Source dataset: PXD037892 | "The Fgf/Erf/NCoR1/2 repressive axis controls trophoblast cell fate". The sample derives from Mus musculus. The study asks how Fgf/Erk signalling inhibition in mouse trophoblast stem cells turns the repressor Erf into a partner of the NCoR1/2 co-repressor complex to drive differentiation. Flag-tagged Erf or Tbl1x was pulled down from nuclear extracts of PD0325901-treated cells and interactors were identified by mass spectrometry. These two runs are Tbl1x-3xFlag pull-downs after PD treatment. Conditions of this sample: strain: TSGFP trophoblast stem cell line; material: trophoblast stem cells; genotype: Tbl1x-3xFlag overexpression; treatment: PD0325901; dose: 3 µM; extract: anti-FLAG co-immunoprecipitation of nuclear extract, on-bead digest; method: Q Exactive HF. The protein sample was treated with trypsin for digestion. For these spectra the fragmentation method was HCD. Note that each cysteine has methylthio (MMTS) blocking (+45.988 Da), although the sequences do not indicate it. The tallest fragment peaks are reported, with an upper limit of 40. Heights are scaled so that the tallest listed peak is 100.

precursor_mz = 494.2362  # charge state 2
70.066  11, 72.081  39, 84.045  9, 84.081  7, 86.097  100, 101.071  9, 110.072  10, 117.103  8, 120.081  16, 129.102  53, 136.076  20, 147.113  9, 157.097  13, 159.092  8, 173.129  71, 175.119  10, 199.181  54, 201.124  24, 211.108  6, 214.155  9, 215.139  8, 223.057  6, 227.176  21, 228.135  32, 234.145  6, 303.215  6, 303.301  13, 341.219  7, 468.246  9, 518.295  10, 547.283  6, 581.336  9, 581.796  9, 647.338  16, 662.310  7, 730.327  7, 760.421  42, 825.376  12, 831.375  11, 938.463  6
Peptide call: GVTCLSFSK
P(correct): 99%
Modifications: only the fixed ones
Calculated mass: 986.4565 Da
Mass error: +1.3 ppm
Cleavages seen: 6 of 8
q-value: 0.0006
From protein: WD40 repeat-containing protein SMU1 (Smu1, Q3UKJ7)
Residues: 309-317
Order not fixed by the main ion series: G1-V2, S6-F7
Identified fragments:
  72.081 immonium V
  84.081 immonium K-NH3
  86.097 immonium L/I
  120.081 immonium F
  129.102 a2+
  147.113 y1+
  157.097 b2+
  234.145 y2+
  468.246 y4+
  581.336 y5+
  730.327 y6+
  831.375 y7+